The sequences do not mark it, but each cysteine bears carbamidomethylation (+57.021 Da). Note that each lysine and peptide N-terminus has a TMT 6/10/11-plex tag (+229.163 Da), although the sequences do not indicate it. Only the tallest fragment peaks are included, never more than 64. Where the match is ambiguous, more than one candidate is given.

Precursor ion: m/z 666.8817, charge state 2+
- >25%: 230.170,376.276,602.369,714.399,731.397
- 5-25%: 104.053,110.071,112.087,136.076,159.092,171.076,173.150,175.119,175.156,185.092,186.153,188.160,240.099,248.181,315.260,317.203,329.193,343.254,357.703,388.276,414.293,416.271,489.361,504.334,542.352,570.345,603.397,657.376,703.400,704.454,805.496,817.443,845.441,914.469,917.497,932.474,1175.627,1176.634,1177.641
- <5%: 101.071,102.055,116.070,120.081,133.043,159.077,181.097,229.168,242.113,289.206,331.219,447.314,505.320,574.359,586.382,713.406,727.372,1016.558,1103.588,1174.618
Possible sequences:
- SVWEPEK: 0.95
Mods: only the fixed ones
Molecular formula: C56[13C]8H99N11[15N]2O17
Calculated mass: 1331.7491 Da
Mass error: -0.2 ppm
Share of listed intensity explained: 50%
Bonds covered: 5 of 6
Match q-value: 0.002
Cleavage: one end was not made by the enzyme
Order taken from the database: W3-E4
Interpreted peaks: 102.055 is imm(E) | 159.092 is imm(W) | 230.170 is tag ion | 289.206 is a1 | 317.203 is b1 | 357.703 is y4-NH3²⁺ | 376.276 is y1 | 388.276 is a2 | 416.271 is b2 | 505.320 is y2 | 574.359 is a3 | 602.369 is y3 | 703.400 is a4 | 713.406 is y4-H2O | 714.399 is y4-NH3 | 731.397 is b4 | 917.497 is y5 | 1016.558 is y6

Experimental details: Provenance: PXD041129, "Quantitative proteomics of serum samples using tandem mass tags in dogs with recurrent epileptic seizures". The sample analysed here came from Canis lupus. The sample: material: serum. The protease used was trypsin. Instrument = Q Exactive.